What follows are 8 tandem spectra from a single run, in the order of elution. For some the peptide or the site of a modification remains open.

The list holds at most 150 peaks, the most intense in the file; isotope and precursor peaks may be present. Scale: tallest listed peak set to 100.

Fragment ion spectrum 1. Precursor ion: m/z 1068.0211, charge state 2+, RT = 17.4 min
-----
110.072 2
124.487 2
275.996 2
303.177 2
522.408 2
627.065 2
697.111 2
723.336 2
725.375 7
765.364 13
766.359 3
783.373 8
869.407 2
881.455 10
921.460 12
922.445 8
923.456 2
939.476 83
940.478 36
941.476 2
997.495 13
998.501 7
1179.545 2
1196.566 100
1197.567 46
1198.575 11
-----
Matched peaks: 939.48 b10; 1196.57 b12; 922.45 y7-NH3; 921.46 b10-H2O; 1179.55 b12-NH3; 923.46 y7-NH3 isotope; 940.48 b10 isotope; 941.48 b10 2nd isotope; 1197.57 b12 isotope; 1198.58 b12 2nd isotope
Candidate: MLLSGGDPPAQEWFMVQTK
Chance of being right: 60%

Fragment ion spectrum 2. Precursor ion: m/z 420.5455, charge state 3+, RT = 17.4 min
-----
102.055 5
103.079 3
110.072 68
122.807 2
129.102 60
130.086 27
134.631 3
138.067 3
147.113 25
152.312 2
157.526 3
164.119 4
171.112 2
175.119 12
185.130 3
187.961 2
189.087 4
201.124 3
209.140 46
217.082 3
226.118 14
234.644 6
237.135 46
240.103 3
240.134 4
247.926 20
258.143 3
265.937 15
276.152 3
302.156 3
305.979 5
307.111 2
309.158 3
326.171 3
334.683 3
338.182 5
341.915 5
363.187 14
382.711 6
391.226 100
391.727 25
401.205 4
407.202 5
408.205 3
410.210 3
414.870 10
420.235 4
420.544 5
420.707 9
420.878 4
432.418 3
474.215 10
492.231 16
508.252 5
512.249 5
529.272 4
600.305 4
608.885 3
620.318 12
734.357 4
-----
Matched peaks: 147.11 y1; 276.15 y2; 363.19 y3; 492.23 y4; 620.32 y5; 734.36 y6; 512.25 y9++; 237.14 b2; 338.18 b3; 129.10 y1-H2O; 130.09 y1-NH3; 258.14 y2-H2O; 474.22 y4-H2O; 302.16 y5-NH3++; 407.20 b4-H2O; 508.25 b5-H2O; 209.14 a2; 414.87 precursor-NH3+++; 420.54 precursor+++; 189.09 TS internal; 201.12 VT internal; 217.08 ES internal; 102.06 imm. E; 110.07 imm. H; 408.21 b4-H2O isotope; 420.88 precursor+++ isotope
Candidate: HVTSTNKESEK
Chance of being right: 99%
Mods: none | Calculated monoisotopic mass: 1258.6153 Da | Precursor mass error: -0.5 ppm | Matched intensity: 58% | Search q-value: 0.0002 | From protein: Tubulointerstitial nephritis antigen (TINAG, Q9UJW2) | Residues the ladder does not order: H1-V2, S4-T5

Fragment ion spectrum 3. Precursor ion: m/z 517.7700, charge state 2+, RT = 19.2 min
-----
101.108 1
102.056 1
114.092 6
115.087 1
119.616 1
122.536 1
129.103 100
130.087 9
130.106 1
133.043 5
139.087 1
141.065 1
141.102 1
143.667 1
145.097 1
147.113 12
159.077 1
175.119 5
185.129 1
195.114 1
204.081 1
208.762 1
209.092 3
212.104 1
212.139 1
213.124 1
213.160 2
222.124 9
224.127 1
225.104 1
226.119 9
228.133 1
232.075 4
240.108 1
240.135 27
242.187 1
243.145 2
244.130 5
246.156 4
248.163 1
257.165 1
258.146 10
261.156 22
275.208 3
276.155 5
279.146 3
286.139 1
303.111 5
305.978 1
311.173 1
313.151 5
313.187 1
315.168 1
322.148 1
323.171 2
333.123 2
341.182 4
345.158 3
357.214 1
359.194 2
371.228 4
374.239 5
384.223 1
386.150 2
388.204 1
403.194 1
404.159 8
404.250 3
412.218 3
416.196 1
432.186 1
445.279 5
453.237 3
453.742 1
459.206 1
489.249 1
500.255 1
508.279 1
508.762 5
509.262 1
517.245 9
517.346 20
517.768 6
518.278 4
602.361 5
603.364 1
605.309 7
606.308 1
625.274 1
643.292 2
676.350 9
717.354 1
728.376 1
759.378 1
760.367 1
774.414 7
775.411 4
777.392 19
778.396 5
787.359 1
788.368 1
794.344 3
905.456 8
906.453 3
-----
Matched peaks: 147.11 y1; 261.16 y2; 374.24 y3; 445.28 y4; 605.31 y5; 676.35 y6; 777.39 y7; 258.15 b2; 359.19 b3; 129.10 y1-H2O; 130.09 y1-NH3; 243.15 y2-H2O; 244.13 y2-NH3; 357.21 y3-NH3; 759.38 y7-H2O; 760.37 y7-NH3; 240.14 b2-H2O; 341.18 b3-H2O; 412.22 b4-H2O; 643.29 b6-H2O; 322.15 b6-H2O++; 102.06 a1; 508.76 precursor-H2O++; 517.77 precursor++; 303.11 AC(+57.02)A internal; 333.12 TAC(+57.02) internal; 345.16 C(+57.02)AI internal; 404.16 TAC(+57.02)A internal; 416.20 AC(+57.02)AI internal; 459.21 C(+57.02)AIN internal; 101.11 imm. K; 133.04 imm. C(cam); 130.11 y1-H2O isotope; 509.26 precursor-H2O++ isotope; 606.31 y5 isotope; 778.40 y7 isotope
Candidate: EKTAC(+57.02)AINK
Chance of being right: 99%
Mods: carbamidomethylation on C5 | Calculated monoisotopic mass: 1033.5226 Da | Precursor mass error: +2.7 ppm | Matched intensity: 63% | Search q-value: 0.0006 | Residues the ladder does not order: E1-K2

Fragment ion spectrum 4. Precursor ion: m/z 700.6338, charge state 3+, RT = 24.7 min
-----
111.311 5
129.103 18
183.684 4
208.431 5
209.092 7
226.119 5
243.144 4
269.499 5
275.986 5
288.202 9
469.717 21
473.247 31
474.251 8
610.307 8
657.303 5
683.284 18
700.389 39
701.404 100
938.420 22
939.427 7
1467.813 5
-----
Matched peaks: 473.25 y4; 610.31 y5; 938.42 y8; 469.72 y8++; 243.14 b2; 226.12 b2-NH3; 474.25 y4 isotope; 939.43 y8 isotope
Candidate: NKEWSSEDGEPC(+57.02)AHPNSR
Chance of being right: 60%

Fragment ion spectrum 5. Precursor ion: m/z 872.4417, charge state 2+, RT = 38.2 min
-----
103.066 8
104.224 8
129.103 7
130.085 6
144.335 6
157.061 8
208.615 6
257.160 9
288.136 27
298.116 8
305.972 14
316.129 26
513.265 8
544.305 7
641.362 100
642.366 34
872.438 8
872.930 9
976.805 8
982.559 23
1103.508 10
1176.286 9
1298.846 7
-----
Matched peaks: 544.31 y5; 641.36 y6; 982.56 y10; 316.13 b2; 1103.51 b10; 129.10 y1-H2O; 130.09 y1-NH3; 257.16 y2-H2O; 298.12 b2-H2O; 288.14 a2; 872.44 precursor++; 642.37 y6 isotope
Candidate: EWVESMGGKVPPATQK
Chance of being right: 90%
Mods: none | Calculated monoisotopic mass: 1742.8662 Da | Precursor mass error: +1.5 ppm | Matched intensity: 75% | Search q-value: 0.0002 | Residues the ladder does not order: E1-W2, V3-M6, G7-V10, P12-K16

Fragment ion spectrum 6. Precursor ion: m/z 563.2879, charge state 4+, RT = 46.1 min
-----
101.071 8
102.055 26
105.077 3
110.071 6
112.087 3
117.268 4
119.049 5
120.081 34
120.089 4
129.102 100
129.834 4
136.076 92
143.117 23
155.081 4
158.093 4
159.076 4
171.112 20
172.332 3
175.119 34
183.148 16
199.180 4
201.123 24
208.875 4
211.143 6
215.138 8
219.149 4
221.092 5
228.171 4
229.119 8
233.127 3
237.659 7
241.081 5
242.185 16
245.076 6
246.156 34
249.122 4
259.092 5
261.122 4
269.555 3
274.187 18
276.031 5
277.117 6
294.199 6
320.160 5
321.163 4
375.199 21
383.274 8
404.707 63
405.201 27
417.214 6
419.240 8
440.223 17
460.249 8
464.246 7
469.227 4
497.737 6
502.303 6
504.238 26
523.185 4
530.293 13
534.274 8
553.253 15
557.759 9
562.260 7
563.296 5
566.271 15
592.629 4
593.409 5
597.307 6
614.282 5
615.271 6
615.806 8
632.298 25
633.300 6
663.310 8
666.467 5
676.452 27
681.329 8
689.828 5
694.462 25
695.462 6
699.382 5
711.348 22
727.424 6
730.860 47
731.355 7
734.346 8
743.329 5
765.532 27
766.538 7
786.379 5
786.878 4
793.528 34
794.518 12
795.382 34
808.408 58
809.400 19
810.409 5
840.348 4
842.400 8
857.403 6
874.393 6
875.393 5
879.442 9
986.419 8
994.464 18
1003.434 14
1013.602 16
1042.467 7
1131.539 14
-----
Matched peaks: 175.12 y1; 246.16 y2; 375.20 y3; 504.24 y4; 632.30 y5; 874.39 y7; 1003.43 y8; 1131.54 y9; 566.27 y9++; 615.81 y10++; 242.19 b2; 502.30 b4; 158.09 y1-NH3; 614.28 y5-H2O; 615.27 y5-NH3; 743.33 y6-NH3; 986.42 y8-NH3; 557.76 y9-NH3++; 994.46 b16-NH3++; 469.23 PLEE internal; 101.07 imm. Q; 102.06 imm. E; 112.09 imm. R-NH3; 120.08 imm. F; 136.08 imm. Y; 633.30 y5 isotope; 875.39 y7 isotope
Candidate: LKYPLEEFVKENQQEEAR
Chance of being right: 90%
Mods: none | Calculated monoisotopic mass: 2249.1328 Da | Precursor mass error: -4.6 ppm | Matched intensity: 31% | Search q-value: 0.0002 | From protein: 4-aminobutyrate aminotransferase, mitochondrial (ABAT, P80404) | Residues the ladder does not order: L1-K2, Y3-P4, L5-F8, N12-Q13

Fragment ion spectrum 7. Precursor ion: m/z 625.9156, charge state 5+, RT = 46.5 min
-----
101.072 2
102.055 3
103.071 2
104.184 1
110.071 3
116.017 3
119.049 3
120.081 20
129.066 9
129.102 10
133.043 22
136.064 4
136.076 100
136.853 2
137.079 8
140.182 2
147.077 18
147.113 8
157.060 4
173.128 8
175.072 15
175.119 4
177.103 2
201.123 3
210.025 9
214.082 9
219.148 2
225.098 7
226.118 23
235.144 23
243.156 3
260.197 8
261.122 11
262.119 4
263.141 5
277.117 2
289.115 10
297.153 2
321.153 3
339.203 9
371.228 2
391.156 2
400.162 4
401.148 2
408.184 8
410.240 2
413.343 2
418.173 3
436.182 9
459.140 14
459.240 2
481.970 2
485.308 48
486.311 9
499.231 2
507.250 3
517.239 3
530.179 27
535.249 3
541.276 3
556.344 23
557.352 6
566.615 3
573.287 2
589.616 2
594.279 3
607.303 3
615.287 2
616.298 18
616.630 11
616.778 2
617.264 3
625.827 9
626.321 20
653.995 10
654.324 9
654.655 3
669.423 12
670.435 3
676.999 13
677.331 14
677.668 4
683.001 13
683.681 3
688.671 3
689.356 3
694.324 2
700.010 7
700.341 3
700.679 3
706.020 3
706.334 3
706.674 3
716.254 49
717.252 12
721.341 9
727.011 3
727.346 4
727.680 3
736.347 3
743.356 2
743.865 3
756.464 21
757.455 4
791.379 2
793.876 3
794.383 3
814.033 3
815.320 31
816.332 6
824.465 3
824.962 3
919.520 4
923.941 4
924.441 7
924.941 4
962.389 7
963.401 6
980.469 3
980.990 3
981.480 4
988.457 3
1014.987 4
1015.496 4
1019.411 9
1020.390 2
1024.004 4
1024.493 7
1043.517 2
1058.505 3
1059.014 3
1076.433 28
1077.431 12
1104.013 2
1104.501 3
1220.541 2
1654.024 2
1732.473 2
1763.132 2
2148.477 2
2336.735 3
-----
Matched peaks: 147.11 y1; 260.20 y2; 485.31 y4; 243.16 y4++; 556.34 y5; 669.42 y6; 756.46 y7; 919.52 y8; 263.14 b2; 615.29 b6; 594.28 b12++; 573.29 b16+++; 923.94 b17++; 616.30 b17+++; 980.47 b18++; 654.00 b18+++; 1024.00 b19++; 683.00 b19+++; 1104.01 b20++; 736.35 b20+++; 129.10 y1-H2O; 371.23 y3-NH3; 1014.99 b19-H2O++; 1220.54 b22-NH3++; 235.14 a2; 297.15 APQ internal; 339.20 PQI internal; 410.24 LAPQ internal; 101.07 imm. Q; 102.06 imm. E; 110.07 imm. H; 120.08 imm. F; 133.04 imm. C(cam); 136.08 imm. Y; 137.08 imm. Y isotope; 486.31 y4 isotope; 557.35 y5 isotope; 616.63 b17+++ isotope; 654.32 b18+++ isotope; 654.66 b18+++ 2nd isotope; 924.44 b17++ isotope; 924.94 b17++ 2nd isotope; 1015.50 b19-H2O++ isotope
Candidate: YVSHGATGKGNDQVRFELSC(+57.02)YSLAPQIK
Chance of being right: 90%
Mods: carbamidomethylation on C20 | Calculated monoisotopic mass: 3124.5400 Da | Precursor mass error: +0.5 ppm | Matched intensity: 44% | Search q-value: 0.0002 | From protein: Argininosuccinate synthase (ASS1, P00966) | Residues the ladder does not order: Y1-V2, S3-A6, T7-D12, Q13-F16, P25-Q26

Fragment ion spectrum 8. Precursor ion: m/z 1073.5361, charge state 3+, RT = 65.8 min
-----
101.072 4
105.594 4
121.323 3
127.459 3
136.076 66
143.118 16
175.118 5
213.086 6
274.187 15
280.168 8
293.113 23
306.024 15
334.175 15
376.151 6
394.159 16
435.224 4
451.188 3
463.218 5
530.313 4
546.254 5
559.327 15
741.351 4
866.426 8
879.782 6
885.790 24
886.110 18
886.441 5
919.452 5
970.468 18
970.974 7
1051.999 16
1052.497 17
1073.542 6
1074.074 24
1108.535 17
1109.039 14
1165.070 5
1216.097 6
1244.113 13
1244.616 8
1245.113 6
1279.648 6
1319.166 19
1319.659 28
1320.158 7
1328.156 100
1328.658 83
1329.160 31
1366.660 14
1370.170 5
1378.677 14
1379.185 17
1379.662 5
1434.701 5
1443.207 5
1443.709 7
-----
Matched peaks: 175.12 y1; 274.19 y2; 559.33 y4; 280.17 y4++; 1366.66 y11; 741.35 y12++; 866.43 y14++; 970.47 y16++; 1052.00 y17++; 1108.54 y18++; 1165.07 y19++; 1244.11 y21++; 1328.16 y23++; 1378.68 y24++; 1443.21 y25++; 334.18 b3; 463.22 b4; 1279.65 b12; 1319.17 y23-H2O++; 1370.17 y24-NH3++; 1434.70 y25-NH3++; 546.25 b5-H2O; 143.12 a2; 435.22 a4; 293.11 YE internal; 376.15 YET-H2O internal; 394.16 YET internal; 136.08 imm. Y; 970.97 y16++ isotope; 1052.50 y17++ isotope; 1109.04 y18++ isotope; 1244.62 y21++ isotope; 1245.11 y21++ 2nd isotope; 1319.66 y23-H2O++ isotope; 1320.16 y23-H2O++ 2nd isotope; 1328.66 y23++ isotope; 1329.16 y23++ 2nd isotope; 1379.19 y24++ isotope; 1443.71 y25++ isotope
Candidate: GIYETPAGTILYHAHLDIEAFTMDREVR
Chance of being right: 99%
Mods: none | Calculated monoisotopic mass: 3217.5866 Da | Precursor mass error: -0.1 ppm | Matched intensity: 83% | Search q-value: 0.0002 | From protein: Argininosuccinate synthase (ASS1, P00966) | Residues the ladder does not order: G1-Y3, P6-A7, G8-T9, H13-A14, H15-L16, I18-D24, R25-E26

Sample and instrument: Organism: Homo sapiens. Experimental condition: run type: fraction series; material: kidney cortex biopsy, pooled; fraction: gel slice 14. Digestion was done with trypsin. Instrument | Q Exactive HF.